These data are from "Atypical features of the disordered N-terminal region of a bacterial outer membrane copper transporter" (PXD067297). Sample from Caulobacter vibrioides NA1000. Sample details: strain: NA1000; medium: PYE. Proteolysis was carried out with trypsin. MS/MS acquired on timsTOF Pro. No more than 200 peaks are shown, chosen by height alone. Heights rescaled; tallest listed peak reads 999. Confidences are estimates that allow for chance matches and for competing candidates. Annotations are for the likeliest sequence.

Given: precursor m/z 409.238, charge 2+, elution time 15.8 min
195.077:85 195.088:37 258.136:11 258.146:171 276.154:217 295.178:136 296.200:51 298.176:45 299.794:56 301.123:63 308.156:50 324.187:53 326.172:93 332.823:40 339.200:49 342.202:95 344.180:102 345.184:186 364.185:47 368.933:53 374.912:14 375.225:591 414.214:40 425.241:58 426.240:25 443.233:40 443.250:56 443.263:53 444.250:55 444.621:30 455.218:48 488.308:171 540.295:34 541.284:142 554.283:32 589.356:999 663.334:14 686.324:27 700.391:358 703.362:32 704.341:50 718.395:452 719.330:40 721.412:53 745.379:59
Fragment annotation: 276.15 [y2] | 375.23 [y3] | 488.31 [y4] | 589.36 [y5] | 295.18 [y5++] | 718.40 [y6] | 443.25 [b4] | 258.15 [y2-H2O] | 700.39 [y6-H2O] | 425.24 [b4-H2O] | 326.17 [internal-ETI-H2O] | 342.20 [internal-IVE] | 344.18 [internal-ETI] | 426.24 [b4-H2O isotope]
Sequence: VETIVEK (0.99)
Modified residues: none | Molecular formula: C36H64N8O13 | Calculated mass: 816.4593 Da | Bonds covered: 5 of 6 | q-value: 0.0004 | From protein: Ribosomal RNA small subunit methyltransferase E (CCNA_03528, A0A0H3CF65) | Protein positions: 89-95 | Taxon: Caulobacter vibrioides